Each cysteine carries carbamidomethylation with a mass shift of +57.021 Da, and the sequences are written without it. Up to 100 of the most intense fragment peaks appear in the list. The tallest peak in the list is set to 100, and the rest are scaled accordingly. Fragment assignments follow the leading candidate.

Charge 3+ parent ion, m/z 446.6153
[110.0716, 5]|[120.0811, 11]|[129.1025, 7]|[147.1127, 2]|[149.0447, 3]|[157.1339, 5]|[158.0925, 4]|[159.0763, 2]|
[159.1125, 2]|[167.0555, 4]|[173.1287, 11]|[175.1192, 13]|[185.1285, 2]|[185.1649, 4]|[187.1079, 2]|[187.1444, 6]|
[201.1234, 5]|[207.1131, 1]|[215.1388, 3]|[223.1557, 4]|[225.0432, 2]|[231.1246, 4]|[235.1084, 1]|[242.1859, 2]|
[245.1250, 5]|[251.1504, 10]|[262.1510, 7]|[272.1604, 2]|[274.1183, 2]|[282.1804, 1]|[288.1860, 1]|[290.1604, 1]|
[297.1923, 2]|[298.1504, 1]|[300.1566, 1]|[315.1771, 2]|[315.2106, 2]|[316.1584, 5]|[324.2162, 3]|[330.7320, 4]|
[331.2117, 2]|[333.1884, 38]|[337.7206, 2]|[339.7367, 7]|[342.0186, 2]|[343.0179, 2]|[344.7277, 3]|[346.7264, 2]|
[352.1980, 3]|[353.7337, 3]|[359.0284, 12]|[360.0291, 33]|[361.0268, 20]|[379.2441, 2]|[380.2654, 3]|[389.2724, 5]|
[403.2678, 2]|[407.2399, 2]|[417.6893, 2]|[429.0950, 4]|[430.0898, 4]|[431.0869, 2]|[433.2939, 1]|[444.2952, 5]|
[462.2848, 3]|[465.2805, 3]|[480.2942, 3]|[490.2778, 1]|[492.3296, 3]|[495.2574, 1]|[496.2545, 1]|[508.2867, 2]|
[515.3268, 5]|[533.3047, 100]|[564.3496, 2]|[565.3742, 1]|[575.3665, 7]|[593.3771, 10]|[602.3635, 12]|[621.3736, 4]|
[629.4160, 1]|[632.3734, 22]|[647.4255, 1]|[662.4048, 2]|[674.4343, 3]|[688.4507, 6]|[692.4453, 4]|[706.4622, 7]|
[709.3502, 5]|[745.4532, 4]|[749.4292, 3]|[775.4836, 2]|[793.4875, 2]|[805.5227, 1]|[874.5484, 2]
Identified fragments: 175.1192 = y1 +R, 262.1510 = y2 +S, 333.1884 = y3 +A, 533.3047 = y5 +SL, 632.3734 = y6 +V, 745.4532 = y7 +I, 480.2942 = y9++ +LT, 242.1859 = b2 +LK, 379.2441 = b3 +H, 492.3296 = b4 +L, 593.3771 = b5 +T, 297.1923 = b5++, 706.4622 = b6 +I, 353.7337 = b6++, 805.5227 = b7 +V, 403.2678 = b7++, 158.0925 = y1-NH3, 245.1250 = y2-NH3, 315.1771 = y3-H2O, 316.1584 = y3-NH3, 575.3665 = b5-H2O, 288.1860 = b5-H2O++, 688.4507 = b6-H2O, 344.7277 = b6-H2O++, 874.5484 = b8-H2O, 157.1339 = internal-LA-CO, 159.0763 = internal-AS, 159.1125 = internal-VS-CO, 173.1287 = internal-SL-CO, 185.1285 = internal-LA, 187.1079 = internal-VS, 187.1444 = internal-LT-CO, 201.1234 = internal-SL, 215.1388 = internal-LT, 223.1557 = internal-HL-CO, 251.1504 = internal-HL, 272.1604 = internal-SLA, 352.1980 = internal-HLT, 465.2805 = internal-HLTI, 110.0716 = imm H
Peptide call: LKHLTIVSLASR
Confidence in the match: firm, 99%
Mods: none; Intensity explained: 59%; Backbone bonds with an ion: 9 of 11; Protein: COP9 signalosome complex subunit 7b (COPS7B, Q9H9Q2); Protein's organism: Homo sapiens; Neutral mass: 1336.824 Da

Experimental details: Source species: Homo sapiens. The digestion used trypsin. Frag. method: HCD.